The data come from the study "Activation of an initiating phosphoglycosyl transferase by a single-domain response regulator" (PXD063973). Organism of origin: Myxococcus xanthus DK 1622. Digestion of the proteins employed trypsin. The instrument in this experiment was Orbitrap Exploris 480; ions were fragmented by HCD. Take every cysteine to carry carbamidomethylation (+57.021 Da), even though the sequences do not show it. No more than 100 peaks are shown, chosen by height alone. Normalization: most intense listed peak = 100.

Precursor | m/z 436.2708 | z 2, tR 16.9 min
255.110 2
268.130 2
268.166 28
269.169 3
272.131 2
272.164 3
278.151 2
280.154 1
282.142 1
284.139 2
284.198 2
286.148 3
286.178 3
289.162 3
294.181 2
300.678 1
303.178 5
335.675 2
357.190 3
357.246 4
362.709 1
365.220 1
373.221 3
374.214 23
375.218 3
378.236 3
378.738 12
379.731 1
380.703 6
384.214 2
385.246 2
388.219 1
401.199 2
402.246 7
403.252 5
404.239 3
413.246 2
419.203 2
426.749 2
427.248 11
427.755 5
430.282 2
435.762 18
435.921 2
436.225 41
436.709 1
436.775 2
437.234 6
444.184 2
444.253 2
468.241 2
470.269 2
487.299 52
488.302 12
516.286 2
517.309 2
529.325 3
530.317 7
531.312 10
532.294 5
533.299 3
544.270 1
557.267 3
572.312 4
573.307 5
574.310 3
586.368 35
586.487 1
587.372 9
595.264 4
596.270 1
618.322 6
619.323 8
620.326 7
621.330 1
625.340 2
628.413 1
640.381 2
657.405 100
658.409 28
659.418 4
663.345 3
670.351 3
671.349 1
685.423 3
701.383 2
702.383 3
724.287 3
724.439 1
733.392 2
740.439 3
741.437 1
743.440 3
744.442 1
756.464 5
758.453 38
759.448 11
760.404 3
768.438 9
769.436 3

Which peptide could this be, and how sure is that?
LTAVLAQR
Match probability: 99%

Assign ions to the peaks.
- 268.166: b3-H2O
- 269.169: b3-H2O isotope
- 284.198: internal AVL
- 286.148: y2-NH3
- 286.178: b3
- 303.178: y2
- 357.190: y3-NH3
- 374.214: y3
- 375.218: y3 isotope
- 379.731: y7++
- 385.246: b4
- 470.269: y4-NH3
- 487.299: y4
- 488.302: y4 isotope
- 586.368: y5
- 587.372: y5 isotope
- 640.381: y6-NH3
- 657.405: y6
- 658.409: y6 isotope
- 659.418: y6 2nd isotope
- 740.439: y7-H2O
- 741.437: y7-H2O isotope
- 758.453: y7

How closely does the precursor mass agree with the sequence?
The calculated value is m/z 436.2716, and the resulting error is -1.9 ppm.

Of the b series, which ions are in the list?
b3 and b4.

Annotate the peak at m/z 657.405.
Peak m/z 657.405 -> y6: the last 6 residues (AVLAQR), charge 1+.